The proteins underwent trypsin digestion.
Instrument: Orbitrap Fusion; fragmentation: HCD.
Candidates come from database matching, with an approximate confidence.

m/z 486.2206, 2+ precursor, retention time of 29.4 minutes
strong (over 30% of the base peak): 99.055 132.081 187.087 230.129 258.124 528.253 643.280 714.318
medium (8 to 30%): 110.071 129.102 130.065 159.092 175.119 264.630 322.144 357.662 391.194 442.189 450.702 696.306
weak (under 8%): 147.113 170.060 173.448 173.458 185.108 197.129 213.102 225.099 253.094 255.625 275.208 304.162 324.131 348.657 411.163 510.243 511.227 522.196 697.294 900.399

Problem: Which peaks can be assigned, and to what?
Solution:
110.071 Imm-H
159.092 Imm-W
175.119 y1
225.099 HS internal
230.129 a2
253.094 DH internal
255.625 y4-H2O 2+
258.124 b2
264.630 y4 2+
304.162 y2
322.144 y5 2+
324.131 ADH internal
348.657 y6-H2O 2+
357.662 y6 2+
391.194 y3
411.163 ADHS internal
442.189 y7-NH3 2+
450.702 y7 2+
510.243 y4-H2O
511.227 y4-NH3
528.253 y4
643.280 y5
696.306 y6-H2O
697.294 y6-NH3
714.318 y6
900.399 y7

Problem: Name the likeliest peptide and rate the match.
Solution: AWADHSER
Est. probability: 0.99

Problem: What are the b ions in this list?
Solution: b2.

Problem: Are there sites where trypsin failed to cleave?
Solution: No.

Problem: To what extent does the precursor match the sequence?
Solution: Theoretical m/z 486.2201; mass error +1.0 ppm.